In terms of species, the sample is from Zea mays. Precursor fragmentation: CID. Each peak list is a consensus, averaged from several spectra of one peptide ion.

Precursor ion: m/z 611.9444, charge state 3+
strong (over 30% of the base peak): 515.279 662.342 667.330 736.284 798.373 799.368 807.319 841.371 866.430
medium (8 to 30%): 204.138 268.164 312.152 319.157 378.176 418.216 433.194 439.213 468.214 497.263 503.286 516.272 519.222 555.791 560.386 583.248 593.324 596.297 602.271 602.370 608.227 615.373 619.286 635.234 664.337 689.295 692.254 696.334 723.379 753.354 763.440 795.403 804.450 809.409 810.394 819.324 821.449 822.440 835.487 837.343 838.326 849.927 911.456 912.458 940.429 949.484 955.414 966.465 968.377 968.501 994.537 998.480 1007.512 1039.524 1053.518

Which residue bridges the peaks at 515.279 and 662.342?
The interval measures 147.063 and matches phenylalanine (F), residue mass 147.068.

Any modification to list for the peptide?
No, none to report.

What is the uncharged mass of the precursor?
1832.811 Da. Working: subtract the proton mass 1.00728 from the m/z, then multiply by 3.

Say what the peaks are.
204.138 → y_2
319.157 → y_3
418.216 → y_4
515.279 → y_5
662.342 → y_6
809.409 → y_7
866.430 → y_8
608.227 → b_5
736.284 → b_7
837.343 → b_8
968.377 → b_9
497.263 → y_5-H2O
799.368 → y_15-H2O^2
819.324 → b_8-H2O
312.152 → internal-PVD

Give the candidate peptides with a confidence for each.
MSPEYGATMGFFPVDGK
Confidence in the match: confident

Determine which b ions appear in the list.
b5, b7, b8 and b9.

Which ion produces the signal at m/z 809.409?
m/z 809.409 is labelled y_7, which refers to the last 7 residues (FFPVDGK), charge 1+.

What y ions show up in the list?
y2, y3, y4, y5, y6, y7 and y8.